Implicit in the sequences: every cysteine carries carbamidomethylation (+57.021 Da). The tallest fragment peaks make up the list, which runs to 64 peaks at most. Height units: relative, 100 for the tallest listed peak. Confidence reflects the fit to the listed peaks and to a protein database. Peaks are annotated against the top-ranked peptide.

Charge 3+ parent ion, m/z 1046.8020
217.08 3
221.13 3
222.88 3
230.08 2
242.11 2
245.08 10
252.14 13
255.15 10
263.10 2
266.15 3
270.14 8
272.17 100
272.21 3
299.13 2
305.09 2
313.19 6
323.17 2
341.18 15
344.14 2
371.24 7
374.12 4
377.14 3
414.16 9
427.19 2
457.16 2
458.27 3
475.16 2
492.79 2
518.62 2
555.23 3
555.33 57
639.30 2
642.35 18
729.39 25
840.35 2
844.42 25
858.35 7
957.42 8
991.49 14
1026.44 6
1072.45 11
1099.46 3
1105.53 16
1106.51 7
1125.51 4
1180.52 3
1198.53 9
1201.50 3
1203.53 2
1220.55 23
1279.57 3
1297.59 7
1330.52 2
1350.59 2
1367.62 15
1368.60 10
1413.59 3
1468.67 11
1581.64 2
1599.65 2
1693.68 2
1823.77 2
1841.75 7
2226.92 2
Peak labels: y2 +PR (272.17) | y3 +V (371.24) | y4 +S (458.27) | y5 +P (555.33) | y6 +S (642.35) | y7 +S (729.39) | y8 +D (844.42) | y9 +F (991.49) | y10 +N (1105.53) | y11 +D (1220.55) | y12 +F (1367.62) | y13 +T (1468.67) | y16 +DEE (1841.75) | b3 +ATP (270.14) | b4 +A (341.18) | b8 (639.30) | b14 (1099.46) | b15 +V (1198.53) | b16 +V (1297.59) | y2-NH3 (255.15) | y4-NH3++ (221.13) | y11-NH3 (1203.53) | y12-NH3 (1350.59) | y16-H2O (1823.77) | b3-H2O (252.14) | b4-H2O (323.17) | b15-H2O (1180.52) | b16-H2O (1279.57) | a4 (313.19) | internal-DE-CO (217.08) | internal-DN (230.08) | internal-PGS (242.11) | internal-DE (245.08) | internal-FD (263.10) | internal-PAP (266.15) | internal-PGSG (299.13) | internal-VDE (344.14) | internal-DEE (374.12) | internal-FDN (377.14) | internal-PGSGN[Deamidated] (414.16) | internal-DEET (475.16)
Possible identities:
1) ATPAPGSGN[Deamidated]GSGSGVVDEETFDNFDSSPSVPR (prob. 0.90)
Elemental formula: C131H196N36O54 | Precursor mass error: +4.6 ppm | Protein: Phosphopantothenate-cysteine ligase (SMACR_05243, A0A8S8ZTD0) | Position in protein: 239-270 | Taxon: Sordaria macrospora

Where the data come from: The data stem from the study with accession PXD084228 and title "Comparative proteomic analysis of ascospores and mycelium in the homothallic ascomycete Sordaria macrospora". Species of origin: Sordaria macrospora. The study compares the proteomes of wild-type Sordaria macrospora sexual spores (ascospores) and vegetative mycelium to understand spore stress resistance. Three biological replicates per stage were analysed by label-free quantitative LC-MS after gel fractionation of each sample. Experimental condition: genotype: wild type; medium: SWG medium. Proteins were digested with trypsin. These are HCD spectra acquired on Q Exactive HF.